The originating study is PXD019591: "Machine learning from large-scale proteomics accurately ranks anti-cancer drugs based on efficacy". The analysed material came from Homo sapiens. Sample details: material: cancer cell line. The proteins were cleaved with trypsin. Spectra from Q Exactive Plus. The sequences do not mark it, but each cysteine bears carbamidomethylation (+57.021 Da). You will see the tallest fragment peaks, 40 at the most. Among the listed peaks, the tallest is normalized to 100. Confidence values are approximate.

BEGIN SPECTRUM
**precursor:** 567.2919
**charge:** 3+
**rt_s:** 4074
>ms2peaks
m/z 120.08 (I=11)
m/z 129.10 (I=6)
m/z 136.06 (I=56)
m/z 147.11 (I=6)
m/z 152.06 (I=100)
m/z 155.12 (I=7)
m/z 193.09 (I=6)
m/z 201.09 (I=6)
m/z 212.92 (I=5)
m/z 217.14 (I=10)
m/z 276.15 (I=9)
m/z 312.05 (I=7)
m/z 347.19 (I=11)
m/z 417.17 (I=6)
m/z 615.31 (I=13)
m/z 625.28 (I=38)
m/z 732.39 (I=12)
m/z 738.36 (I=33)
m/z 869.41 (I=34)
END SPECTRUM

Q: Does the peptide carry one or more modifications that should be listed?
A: None.

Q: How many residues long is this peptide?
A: The peptide is 15 residues long.

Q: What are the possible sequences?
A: FGVVTEVVMIYDAEK, 0.99

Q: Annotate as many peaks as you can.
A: imm F at 120.08 | y1-H2O at 129.10 | y1 at 147.11 | int. AE at 201.09 | y2 at 276.15 | y3 at 347.19 | b6-H2O at 615.31 | y5 at 625.28 | b7 at 732.39 | y6 at 738.36 | y7 at 869.41

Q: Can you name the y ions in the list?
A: y1, y2, y3, y5, y6 and y7.

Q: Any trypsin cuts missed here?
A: There are none.

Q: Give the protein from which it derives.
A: DAZ-associated protein 1 (DAZAP1, Q96EP5), residues 136 to 150.

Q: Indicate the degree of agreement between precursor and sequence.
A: Calc. m/z 567.2919, error 0.0 ppm.